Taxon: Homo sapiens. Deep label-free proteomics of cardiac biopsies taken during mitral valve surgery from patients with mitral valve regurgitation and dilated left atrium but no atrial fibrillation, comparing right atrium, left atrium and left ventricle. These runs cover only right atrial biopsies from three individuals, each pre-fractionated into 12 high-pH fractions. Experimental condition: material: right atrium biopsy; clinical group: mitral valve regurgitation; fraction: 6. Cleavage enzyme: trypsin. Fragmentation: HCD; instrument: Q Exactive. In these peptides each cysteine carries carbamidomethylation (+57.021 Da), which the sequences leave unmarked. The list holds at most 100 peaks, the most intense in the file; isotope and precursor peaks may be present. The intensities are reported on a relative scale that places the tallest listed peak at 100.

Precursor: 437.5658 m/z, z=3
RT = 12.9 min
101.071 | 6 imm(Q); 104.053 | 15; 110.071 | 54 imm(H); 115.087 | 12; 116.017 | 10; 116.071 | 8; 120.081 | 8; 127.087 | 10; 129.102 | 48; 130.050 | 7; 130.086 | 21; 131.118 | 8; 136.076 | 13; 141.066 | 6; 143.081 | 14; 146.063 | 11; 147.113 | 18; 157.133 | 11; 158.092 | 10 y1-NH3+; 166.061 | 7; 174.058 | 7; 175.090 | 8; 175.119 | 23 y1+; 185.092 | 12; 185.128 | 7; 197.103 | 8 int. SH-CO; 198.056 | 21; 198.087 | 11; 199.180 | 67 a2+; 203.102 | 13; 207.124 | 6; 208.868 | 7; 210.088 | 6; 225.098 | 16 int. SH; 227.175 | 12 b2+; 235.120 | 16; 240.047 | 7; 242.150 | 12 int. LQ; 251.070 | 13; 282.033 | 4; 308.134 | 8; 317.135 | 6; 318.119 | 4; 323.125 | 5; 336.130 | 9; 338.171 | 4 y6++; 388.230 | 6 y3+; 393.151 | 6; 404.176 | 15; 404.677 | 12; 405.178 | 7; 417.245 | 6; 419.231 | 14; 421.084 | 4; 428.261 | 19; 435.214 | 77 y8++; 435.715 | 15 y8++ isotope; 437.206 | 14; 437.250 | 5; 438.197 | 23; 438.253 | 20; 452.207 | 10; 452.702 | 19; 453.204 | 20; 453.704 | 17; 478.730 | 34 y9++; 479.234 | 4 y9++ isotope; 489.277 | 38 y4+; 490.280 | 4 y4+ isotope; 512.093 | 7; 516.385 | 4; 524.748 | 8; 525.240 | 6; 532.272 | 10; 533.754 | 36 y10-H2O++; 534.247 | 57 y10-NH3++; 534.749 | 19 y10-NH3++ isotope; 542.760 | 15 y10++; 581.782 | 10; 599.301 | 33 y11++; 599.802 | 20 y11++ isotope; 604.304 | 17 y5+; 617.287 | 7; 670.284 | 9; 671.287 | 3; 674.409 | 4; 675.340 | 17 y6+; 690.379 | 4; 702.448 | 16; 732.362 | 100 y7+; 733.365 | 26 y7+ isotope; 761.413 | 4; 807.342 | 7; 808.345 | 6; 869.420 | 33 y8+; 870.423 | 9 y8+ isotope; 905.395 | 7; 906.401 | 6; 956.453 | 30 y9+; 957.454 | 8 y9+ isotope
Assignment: LLQSHGADTNVR (0.99)
Formula: C54H91N19O19
Backbone bonds with an ion: 10 of 11
Source protein: Ankyrin repeat domain-containing protein 2 (ANKRD2, Q9GZV1)
Residues: 232-243
Organism: Homo sapiens
Precursor neutral mass: 1309.676 Da